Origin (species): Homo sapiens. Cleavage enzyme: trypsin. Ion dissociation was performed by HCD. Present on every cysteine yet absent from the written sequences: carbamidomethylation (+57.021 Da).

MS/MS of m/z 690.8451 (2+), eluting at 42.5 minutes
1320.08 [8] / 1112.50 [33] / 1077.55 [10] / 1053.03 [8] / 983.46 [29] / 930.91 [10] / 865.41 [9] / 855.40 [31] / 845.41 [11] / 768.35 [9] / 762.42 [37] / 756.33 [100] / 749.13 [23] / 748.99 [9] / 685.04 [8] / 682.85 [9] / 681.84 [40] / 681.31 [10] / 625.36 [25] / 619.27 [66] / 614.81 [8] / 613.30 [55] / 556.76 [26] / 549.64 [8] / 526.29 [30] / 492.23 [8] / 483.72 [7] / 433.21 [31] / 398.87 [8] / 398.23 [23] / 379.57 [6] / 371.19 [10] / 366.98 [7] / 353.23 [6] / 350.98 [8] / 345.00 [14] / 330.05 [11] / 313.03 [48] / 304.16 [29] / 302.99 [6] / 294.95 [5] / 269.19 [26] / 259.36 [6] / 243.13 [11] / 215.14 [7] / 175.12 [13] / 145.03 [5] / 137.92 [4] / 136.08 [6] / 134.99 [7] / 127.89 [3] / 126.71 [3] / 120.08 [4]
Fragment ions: {"756.33": "y6", "619.27": "y5", "613.30": "y10++", "681.84": "precursor-H2O++", "762.42": "b6", "1112.50": "y9", "433.21": "y3", "855.40": "y7", "526.29": "b4", "983.46": "y8", "304.16": "y2", "269.19": "b2", "556.76": "y9++", "625.36": "b5", "398.23": "b3", "175.12": "y1", "243.13": "internal LE", "371.19": "internal LEQ", "492.23": "y8++", "483.72": "y8-NH3++", "215.14": "internal LE-CO"}
Peptide: (+42.01)-LLEQVHGEEER
ID confidence: secure
Modifications: acetylation on the N-terminus
Precursor error: +5.5 ppm
Source protein: B box and SPRY domain-containing protein (BSPRY, Q5W0U4)
Protein's organism: Homo sapiens